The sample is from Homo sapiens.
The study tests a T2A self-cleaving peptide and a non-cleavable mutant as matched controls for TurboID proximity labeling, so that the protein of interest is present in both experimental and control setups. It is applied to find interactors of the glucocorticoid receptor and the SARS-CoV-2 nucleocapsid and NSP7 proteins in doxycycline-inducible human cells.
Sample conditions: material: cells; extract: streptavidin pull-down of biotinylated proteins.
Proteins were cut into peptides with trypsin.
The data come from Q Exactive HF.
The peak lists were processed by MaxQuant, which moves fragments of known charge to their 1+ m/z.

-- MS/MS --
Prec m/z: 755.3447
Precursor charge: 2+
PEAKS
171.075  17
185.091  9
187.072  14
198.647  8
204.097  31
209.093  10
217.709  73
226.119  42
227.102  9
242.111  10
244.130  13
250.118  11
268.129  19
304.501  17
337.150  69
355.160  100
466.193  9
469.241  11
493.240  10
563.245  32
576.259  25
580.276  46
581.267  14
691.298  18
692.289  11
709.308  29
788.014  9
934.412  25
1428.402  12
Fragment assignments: 185.091 -> PS internal | 187.072 -> y2-NH3 | 204.097 -> y2 | 209.093 -> b2-H2O | 226.119 -> PQ internal | 227.102 -> b2 | 337.150 -> b3-H2O | 355.160 -> b3 | 563.245 -> b5-H2O | 576.259 -> y6 | 691.298 -> b6-H2O | 692.289 -> b6-NH3 | 709.308 -> b6 | 934.412 -> b8
Peptide call: EPQPEQPQPSTSAN
Confidence: 0.90
Close rivals: none close
Mods: none
Molecular formula: C62H96N18O26
Calculated monoisotopic mass: 1508.6743 Da
Mass error: +0.4 ppm
Bond coverage: 5 of 13
Observed mass: 1508.675 Da